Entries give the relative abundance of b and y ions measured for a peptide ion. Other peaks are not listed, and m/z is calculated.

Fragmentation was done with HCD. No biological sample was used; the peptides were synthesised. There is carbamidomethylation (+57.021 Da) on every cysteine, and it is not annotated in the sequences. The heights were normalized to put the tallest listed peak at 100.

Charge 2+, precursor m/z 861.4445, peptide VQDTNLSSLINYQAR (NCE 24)
picco 1494.75 int. 43 <y13>, picco 1379.73 int. 13 <y12>, picco 1278.68 int. 17 <y11>
picco 1164.64 int. 25 <y10>, picco 1051.55 int. 100 <y9>, picco 964.52 int. 48 <y8>
picco 958.48 int. 6 <b9>, picco 877.49 int. 18 <y7>, picco 811.91 int. 5 <y14++>
picco 764.40 int. 32 <y6>, picco 758.37 int. 4 <b7>, picco 671.34 int. 20 <b6>
picco 651.32 int. 42 <y5>, picco 558.25 int. 7 <b5>, picco 537.28 int. 13 <y4>
picco 444.21 int. 13 <b4>, picco 374.21 int. 18 <y3>, picco 343.16 int. 12 <b3>
picco 246.16 int. 10 <y2>, picco 228.13 int. 30 <b2>, picco 175.12 int. 5 <y1>

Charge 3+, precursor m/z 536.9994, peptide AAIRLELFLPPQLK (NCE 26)
picco 1027.63 int. 15 <b9>, picco 914.55 int. 58 <b8>, picco 767.48 int. 34 <b7>
picco 733.96 int. 13 <y12++>, picco 695.45 int. 24 <y6>, picco 654.39 int. 11 <b6>
picco 582.36 int. 100 <y5>, picco 485.31 int. 10 <y4>, picco 457.78 int. 19 <b8++>
picco 384.24 int. 15 <b7++>, picco 348.23 int. 14 <y6++>, picco 291.68 int. 25 <y5++>
picco 147.11 int. 4 <y1>

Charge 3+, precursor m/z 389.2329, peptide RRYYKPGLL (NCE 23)
picco 517.80 int. 100 <b8++>, picco 461.26 int. 28 <b7++>, picco 384.22 int. 11 <b5++>
picco 245.19 int. 5 <y2>, picco 157.11 int. 2 <b2++>, picco 132.10 int. 34 <y1>

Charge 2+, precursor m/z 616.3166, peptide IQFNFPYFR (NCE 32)
picco 1118.54 int. 5 <y8>, picco 990.48 int. 100 <y7>, picco 843.41 int. 30 <y6>
picco 729.37 int. 18 <y5>, picco 650.33 int. 1 <b5>, picco 582.30 int. 47 <y4>
picco 503.26 int. 1 <b4>, picco 485.25 int. 5 <y3>, picco 389.22 int. 4 <b3>
picco 365.19 int. 1 <y5++>, picco 322.19 int. 4 <y2>, picco 291.66 int. 1 <y4++>
picco 242.15 int. 46 <b2>, picco 175.12 int. 9 <y1>

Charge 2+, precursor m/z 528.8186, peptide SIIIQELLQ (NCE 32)
picco 797.48 int. 4 <b7>, picco 743.43 int. 2 <y6>, picco 684.39 int. 19 <b6>
picco 630.35 int. 3 <y5>, picco 555.35 int. 3 <b5>, picco 502.29 int. 3 <y4>
picco 427.29 int. 8 <b4>, picco 373.24 int. 7 <y3>, picco 314.21 int. 22 <b3>
picco 260.16 int. 52 <y2>, picco 201.12 int. 25 <b2>, picco 147.08 int. 100 <y1>

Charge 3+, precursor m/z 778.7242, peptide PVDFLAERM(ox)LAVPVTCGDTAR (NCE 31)
picco 1358.71 int. 17 <b12>, picco 1259.65 int. 9 <b11>, picco 1259.64 int. 9 <y12>
picco 1188.61 int. 2 <b10>, picco 1146.56 int. 4 <y11>, picco 1119.06 int. 5 <y20++>
picco 1075.52 int. 12 <b9>, picco 1075.52 int. 12 <y10>, picco 1069.52 int. 19 <y19++>
picco 1012.01 int. 7 <y18++>, picco 976.45 int. 100 <y9>, picco 938.47 int. 8 <y17++>
picco 928.49 int. 3 <b8>, picco 881.93 int. 10 <y16++>, picco 879.40 int. 11 <y8>
picco 846.41 int. 2 <y15++>, picco 781.89 int. 1 <y14++>, picco 780.33 int. 34 <y7>
picco 772.39 int. 3 <b7>, picco 728.39 int. 2 <b13++>, picco 679.86 int. 3 <b12++>
picco 679.28 int. 10 <y6>, picco 643.34 int. 2 <b6>, picco 630.33 int. 28 <b11++>
picco 630.32 int. 28 <y12++>, picco 594.81 int. 27 <b10++>, picco 573.78 int. 3 <y11++>
picco 572.31 int. 4 <b5>, picco 538.27 int. 36 <b9++>, picco 538.26 int. 36 <y10++>
picco 519.25 int. 7 <y5>, picco 488.73 int. 45 <y9++>, picco 464.75 int. 3 <b8++>
picco 462.23 int. 1 <y4>, picco 459.22 int. 10 <b4>, picco 440.20 int. 1 <y8++>
picco 390.67 int. 3 <y7++>, picco 347.20 int. 12 <y3>, picco 340.15 int. 1 <y6++>
picco 312.16 int. 21 <b3>, picco 246.16 int. 1 <y2>, picco 197.13 int. 25 <b2>
picco 175.12 int. 5 <y1>

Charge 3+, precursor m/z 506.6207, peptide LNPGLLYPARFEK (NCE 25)
picco 1193.67 int. 1 <y10>, picco 1136.65 int. 1 <y9>, picco 1023.56 int. 2 <y8>
picco 910.48 int. 6 <y7>, picco 868.49 int. 1 <b8>, picco 747.41 int. 11 <y6>
picco 702.89 int. 4 <y12++>, picco 650.36 int. 1 <y5>, picco 645.86 int. 100 <y11++>
picco 608.38 int. 1 <b6>, picco 597.34 int. 6 <y10++>, picco 579.32 int. 1 <y4>
picco 568.83 int. 2 <y9++>, picco 512.28 int. 3 <y8++>, picco 495.29 int. 1 <b5>
picco 455.74 int. 3 <y7++>, picco 423.22 int. 1 <y3>, picco 382.21 int. 1 <b4>
picco 374.21 int. 2 <y6++>, picco 276.16 int. 1 <y2>, picco 228.13 int. 20 <b2>
picco 212.12 int. 1 <y3++>, picco 147.11 int. 1 <y1>

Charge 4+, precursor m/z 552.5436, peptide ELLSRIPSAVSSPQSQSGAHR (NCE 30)
picco 1141.53 int. 5 <y11>, picco 1054.50 int. 4 <y10>, picco 967.47 int. 19 <y9>
picco 870.42 int. 8 <y8>, picco 748.37 int. 13 <y15++>, picco 742.36 int. 29 <y7>
picco 699.84 int. 5 <y14++>, picco 693.37 int. 4 <y20+++>, picco 655.68 int. 19 <y19+++>
picco 655.33 int. 13 <y6>, picco 620.81 int. 10 <y12++>, picco 617.99 int. 13 <y18+++>
picco 571.27 int. 47 <y11++>, picco 527.75 int. 21 <y10++>, picco 527.27 int. 27 <y5>
picco 499.25 int. 9 <y15+++>, picco 484.24 int. 100 <y9++>, picco 440.24 int. 15 <y4>
picco 435.71 int. 5 <y8++>, picco 383.21 int. 4 <y3>, picco 371.68 int. 5 <y7++>
picco 352.17 int. 3 <y10+++>, picco 328.17 int. 3 <y6++>, picco 323.16 int. 9 <y9+++>
picco 312.18 int. 4 <y2>, picco 264.14 int. 3 <y5++>, picco 243.13 int. 11 <b2>
picco 219.11 int. 4 <y6+++>, picco 175.12 int. 15 <y1>